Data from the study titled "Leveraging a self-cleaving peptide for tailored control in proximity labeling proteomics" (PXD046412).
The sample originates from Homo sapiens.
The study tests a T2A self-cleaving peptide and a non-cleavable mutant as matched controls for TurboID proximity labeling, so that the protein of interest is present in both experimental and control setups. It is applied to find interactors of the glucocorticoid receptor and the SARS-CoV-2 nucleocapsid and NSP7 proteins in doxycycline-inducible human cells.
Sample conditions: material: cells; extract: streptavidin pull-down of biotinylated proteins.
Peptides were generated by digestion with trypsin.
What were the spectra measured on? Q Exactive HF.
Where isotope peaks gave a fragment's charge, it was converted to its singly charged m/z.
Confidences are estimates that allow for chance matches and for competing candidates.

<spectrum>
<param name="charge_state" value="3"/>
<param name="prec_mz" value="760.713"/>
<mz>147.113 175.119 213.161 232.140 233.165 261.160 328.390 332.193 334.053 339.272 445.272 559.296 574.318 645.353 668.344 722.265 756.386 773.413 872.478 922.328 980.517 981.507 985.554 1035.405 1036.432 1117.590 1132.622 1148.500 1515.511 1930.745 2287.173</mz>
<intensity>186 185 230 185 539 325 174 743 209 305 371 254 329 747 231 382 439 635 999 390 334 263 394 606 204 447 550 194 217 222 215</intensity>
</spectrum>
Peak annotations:
147.11: y1
332.19: y3
445.27: y4
574.32: y5
645.35: y6
773.41: y7
872.48: y8
985.55: y9
1132.62: y10
922.33: b8
1035.41: b9
1148.50: b10
756.39: y7-NH3
334.05: b2-H2O
213.16: int. LV
233.17: int. IF-CO
261.16: int. IF
Hits: {"EC[+119.0041]DGLVDALIFIVQAEIGQK": 0.85, "something else": 0.15}
PTMs: cysteinylation on C2; Formula: C99H162N24O33S2; Intensity explained: 69%; Cleavages seen: 11 of 19; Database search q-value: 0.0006; Source protein: Catenin delta-1 (CTNND1, O60716); Protein positions: 550-569; Order not shown by the fragments: E1-A8, G18-Q19